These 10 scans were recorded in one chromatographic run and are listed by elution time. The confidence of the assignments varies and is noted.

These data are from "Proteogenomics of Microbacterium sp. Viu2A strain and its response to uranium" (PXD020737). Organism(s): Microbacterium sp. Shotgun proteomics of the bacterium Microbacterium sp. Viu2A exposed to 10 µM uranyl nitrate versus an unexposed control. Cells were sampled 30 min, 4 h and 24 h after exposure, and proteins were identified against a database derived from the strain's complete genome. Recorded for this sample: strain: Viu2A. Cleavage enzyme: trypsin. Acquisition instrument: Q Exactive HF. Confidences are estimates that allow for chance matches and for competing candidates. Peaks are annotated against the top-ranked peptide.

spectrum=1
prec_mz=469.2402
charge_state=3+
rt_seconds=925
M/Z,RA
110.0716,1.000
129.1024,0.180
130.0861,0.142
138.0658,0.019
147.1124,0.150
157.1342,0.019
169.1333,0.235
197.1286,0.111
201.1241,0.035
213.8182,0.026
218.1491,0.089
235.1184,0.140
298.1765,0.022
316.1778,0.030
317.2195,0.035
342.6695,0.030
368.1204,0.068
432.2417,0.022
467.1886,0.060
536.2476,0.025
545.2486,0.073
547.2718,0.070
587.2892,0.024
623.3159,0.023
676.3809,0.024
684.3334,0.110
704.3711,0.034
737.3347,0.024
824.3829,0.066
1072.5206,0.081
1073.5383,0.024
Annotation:
* 147.1124 = y1 +K
* 218.1491 = y2 +A
* 317.2195 = y3 +V
* 432.2417 = y4 +D
* 547.2718 = y5 +D
* 684.3334 = y6 +H
* 342.6695 = y6(2+)
* 1072.5206 = y10
* 235.1184 = b2 +HP
* 623.3159 = b6
* 545.2486 = b10(2+)
* 129.1024 = y1-H2O
* 130.0861 = y1-NH3
* 201.1241 = y2-NH3
* 316.1778 = b3-H2O
* 704.3711 = b7-H2O
* 536.2476 = b10-H2O(2+)
* 169.1333 = int PV-CO
* 197.1286 = int PV
* 298.1765 = int PVT
* 368.1204 = int HDD
* 467.1886 = int VHDD
* 110.0716 = imm(H)
Shortlist: {"HPVTTSVHDDVAK": "near certain"}

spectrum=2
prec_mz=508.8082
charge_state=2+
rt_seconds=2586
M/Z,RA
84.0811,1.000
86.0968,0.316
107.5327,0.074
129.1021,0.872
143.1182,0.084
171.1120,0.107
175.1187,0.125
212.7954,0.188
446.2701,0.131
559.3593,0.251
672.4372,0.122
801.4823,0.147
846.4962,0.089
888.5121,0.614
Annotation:
* 175.1187 = y1 +R
* 446.2701 = y4 +SAL
* 559.3593 = y5 +I
* 672.4372 = y6 +L
* 801.4823 = y7 +E
* 888.5121 = y8 +S
* 84.0811 = imm(K-NH3)
* 86.0968 = imm(L/I)
Shortlist: {"KSELISALR": "near certain"}

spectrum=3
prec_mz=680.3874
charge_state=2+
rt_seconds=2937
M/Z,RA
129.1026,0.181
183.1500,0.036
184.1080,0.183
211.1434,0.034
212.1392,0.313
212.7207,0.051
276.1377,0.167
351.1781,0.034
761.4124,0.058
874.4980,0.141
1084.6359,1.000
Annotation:
* 761.4124 = y7
* 874.4980 = y8 +I
* 1084.6359 = y10 +PI
* 276.1377 = b2 +M(ox)K
* 212.1392 = b2-CH4SO
* 183.1500 = int PI-CO
* 211.1434 = int PI
Shortlist: {"M(ox)KPIIESTVGIR": "very likely"}

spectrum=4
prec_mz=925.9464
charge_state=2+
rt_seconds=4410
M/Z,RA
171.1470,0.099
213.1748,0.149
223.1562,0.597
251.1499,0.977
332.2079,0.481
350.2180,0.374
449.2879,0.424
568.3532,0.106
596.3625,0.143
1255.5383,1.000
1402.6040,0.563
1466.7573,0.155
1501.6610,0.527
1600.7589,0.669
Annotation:
* 1255.5383 = y11
* 1402.6040 = y12 +F
* 1501.6610 = y13 +V
* 1600.7589 = y14 +V
* 251.1499 = b2 +HL
* 350.2180 = b3 +V
* 449.2879 = b4 +V
* 596.3625 = b5 +F
* 332.2079 = b3-H2O
* 223.1562 = a2
Shortlist: {"HLVVFPMYTQNGSSDR": "very likely"}

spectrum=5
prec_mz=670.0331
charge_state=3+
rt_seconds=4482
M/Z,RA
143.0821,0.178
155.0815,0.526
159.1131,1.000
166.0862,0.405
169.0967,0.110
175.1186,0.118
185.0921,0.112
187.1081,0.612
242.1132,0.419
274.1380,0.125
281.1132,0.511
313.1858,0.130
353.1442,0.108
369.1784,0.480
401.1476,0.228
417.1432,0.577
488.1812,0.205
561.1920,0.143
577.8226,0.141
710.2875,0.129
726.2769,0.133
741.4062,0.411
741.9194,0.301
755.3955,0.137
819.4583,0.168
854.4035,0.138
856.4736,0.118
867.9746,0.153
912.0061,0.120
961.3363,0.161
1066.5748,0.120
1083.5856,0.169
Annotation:
* 175.1186 = y1 +R
* 1083.5856 = y9
* 577.8226 = y10(2+) +A
* 741.4062 = y13(2+) +DVI
* 819.4583 = y15(2+) +GV
* 867.9746 = y16(2+) +P
* 187.1081 = b2 +SV
* 274.1380 = b3 +S
* 1066.5748 = y9-NH3
* 169.0967 = b2-H2O
* 159.1131 = a2
* 242.1132 = int SPG
* 369.1784 = int PGVD
Shortlist: {"SVSPGVDVIAPLNEAEVRR": "very likely"}

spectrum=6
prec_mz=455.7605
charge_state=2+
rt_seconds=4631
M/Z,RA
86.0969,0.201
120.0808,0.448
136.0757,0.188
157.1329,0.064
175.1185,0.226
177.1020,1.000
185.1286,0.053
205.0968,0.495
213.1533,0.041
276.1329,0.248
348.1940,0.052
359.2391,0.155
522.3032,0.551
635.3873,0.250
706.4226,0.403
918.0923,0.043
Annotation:
* 175.1185 = y1 +R
* 359.2391 = y3 +AI
* 522.3032 = y4 +Y
* 635.3873 = y5 +L
* 706.4226 = y6 +A
* 205.0968 = b2 +GF
* 276.1329 = b3 +A
* 177.1020 = a2
* 157.1329 = int AL-CO
* 185.1286 = int AL
* 86.0969 = imm(L/I)
* 120.0808 = imm(F)
* 136.0757 = imm(Y)
Shortlist: {"GFALYAIR": "near certain"}

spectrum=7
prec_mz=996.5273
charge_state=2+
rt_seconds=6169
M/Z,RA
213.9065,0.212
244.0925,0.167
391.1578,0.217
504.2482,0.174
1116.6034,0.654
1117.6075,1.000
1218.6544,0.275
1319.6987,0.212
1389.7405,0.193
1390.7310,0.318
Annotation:
* 1116.6034 = y10
* 1389.7405 = y13 +ATT
* 504.2482 = b4
Shortlist: {"LFQDVATTPGQTLSWSLK": "toss-up"}

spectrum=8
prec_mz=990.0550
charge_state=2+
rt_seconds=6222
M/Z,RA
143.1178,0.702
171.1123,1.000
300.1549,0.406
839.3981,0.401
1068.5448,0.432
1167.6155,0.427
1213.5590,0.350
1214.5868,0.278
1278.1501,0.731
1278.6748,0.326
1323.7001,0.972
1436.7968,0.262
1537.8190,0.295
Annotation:
* 839.3981 = y7
* 1068.5448 = y9 +TK
* 1167.6155 = y10 +V
* 1323.7001 = y12 +GV
* 1436.7968 = y13 +I
* 1537.8190 = y14 +T
* 143.1178 = int IG-CO
* 171.1123 = int IG
Shortlist: {"SIGALTIGVVTKPFSFEGR": "very likely"}

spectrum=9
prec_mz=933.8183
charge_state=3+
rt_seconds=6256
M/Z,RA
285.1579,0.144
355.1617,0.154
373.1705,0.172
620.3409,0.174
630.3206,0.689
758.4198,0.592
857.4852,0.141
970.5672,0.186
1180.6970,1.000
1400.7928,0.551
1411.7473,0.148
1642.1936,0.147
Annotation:
* 630.3206 = y8
* 758.4198 = y9 +K
* 857.4852 = y10 +V
* 970.5672 = y11 +L
* 1180.6970 = y13 +PL
* 1400.7928 = y15 +GY
* 373.1705 = b4
* 355.1617 = b4-H2O
Shortlist: {"GLSDLEIAEEADGVGYPLLVKPSAGGGGK": "very likely"}

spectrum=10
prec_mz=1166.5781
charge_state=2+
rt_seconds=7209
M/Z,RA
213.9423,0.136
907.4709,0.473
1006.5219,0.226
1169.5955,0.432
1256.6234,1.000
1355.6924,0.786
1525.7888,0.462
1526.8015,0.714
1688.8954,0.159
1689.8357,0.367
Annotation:
* 907.4709 = y7
* 1006.5219 = y8 +V
* 1169.5955 = y9 +Y
* 1256.6234 = y10 +S
* 1355.6924 = y11 +V
* 1525.7888 = y13 +GL
* 1688.8954 = y14 +Y
* 1526.8015 = y13 M+1
Shortlist: {"LANDTEYGLVSYVFTENLQR": "very likely"}